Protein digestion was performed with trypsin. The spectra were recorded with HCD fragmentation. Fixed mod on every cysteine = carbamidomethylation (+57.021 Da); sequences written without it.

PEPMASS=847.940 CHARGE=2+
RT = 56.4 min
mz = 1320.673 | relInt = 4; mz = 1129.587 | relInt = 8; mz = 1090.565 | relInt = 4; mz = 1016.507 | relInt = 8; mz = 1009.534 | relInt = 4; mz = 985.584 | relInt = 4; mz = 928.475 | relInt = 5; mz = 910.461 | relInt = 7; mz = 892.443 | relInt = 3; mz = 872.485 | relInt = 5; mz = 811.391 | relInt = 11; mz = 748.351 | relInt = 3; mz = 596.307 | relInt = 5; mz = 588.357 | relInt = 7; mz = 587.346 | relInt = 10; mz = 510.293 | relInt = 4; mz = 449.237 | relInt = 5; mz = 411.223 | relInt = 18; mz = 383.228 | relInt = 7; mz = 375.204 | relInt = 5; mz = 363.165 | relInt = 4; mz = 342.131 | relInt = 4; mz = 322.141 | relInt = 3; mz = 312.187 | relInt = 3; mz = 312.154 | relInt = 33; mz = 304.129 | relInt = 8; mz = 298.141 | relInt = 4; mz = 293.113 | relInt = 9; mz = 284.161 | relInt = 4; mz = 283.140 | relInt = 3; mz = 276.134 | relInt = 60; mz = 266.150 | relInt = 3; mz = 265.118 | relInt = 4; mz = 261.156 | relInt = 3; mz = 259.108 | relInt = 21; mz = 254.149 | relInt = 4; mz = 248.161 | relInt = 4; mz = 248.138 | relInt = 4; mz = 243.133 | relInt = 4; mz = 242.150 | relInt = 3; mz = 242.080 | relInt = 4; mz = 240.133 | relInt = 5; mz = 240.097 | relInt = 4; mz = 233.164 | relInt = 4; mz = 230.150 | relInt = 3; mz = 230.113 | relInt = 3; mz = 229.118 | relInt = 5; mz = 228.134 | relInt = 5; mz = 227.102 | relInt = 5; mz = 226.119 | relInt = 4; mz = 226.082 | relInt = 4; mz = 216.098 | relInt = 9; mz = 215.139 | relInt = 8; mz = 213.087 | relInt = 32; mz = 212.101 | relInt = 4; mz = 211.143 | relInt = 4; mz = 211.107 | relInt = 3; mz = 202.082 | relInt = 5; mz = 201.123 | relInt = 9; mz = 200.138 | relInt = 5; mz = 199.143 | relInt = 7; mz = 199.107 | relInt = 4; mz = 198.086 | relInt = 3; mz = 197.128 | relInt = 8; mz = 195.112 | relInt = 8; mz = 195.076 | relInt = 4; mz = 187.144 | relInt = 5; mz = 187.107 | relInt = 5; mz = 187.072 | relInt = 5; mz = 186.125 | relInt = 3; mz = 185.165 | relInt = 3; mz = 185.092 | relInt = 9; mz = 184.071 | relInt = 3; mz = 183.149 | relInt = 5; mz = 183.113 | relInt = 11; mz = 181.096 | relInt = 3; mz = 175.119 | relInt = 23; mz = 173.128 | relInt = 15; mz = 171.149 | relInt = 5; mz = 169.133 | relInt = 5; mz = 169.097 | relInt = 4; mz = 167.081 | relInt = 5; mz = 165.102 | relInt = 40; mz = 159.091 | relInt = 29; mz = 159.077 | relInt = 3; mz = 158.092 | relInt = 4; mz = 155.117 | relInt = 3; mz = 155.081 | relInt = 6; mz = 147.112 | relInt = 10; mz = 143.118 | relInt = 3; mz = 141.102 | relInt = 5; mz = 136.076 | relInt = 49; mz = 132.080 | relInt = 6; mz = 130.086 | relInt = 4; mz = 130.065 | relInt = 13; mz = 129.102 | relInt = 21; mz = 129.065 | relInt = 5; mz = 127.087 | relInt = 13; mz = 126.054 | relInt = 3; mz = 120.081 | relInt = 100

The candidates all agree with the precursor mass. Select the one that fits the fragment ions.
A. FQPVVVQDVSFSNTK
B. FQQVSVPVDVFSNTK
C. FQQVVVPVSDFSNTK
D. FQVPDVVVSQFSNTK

FQVPDVVVSQFSNTK, option D. b and y ions matched: 5 for A, 5 for B, 5 for C and 10 for D.

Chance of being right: 0.99
Assignments: imm(F) (120.08); y1-H2O (129.10); y1-NH3 (130.09); y1 (147.11); y2-H2O (230.15); a2 (248.14); y2 (248.16); b2-NH3 (259.11); b2 (276.13); int. VPD (312.15); int. SQF (363.17); b3 (375.20); int. VPDV (411.22); y4 (449.24); int. PDVVV (510.29); y5 (596.31); y7 (811.39); y8-H2O (892.44); y8 (910.46); y9 (1009.53); y12 (1320.67)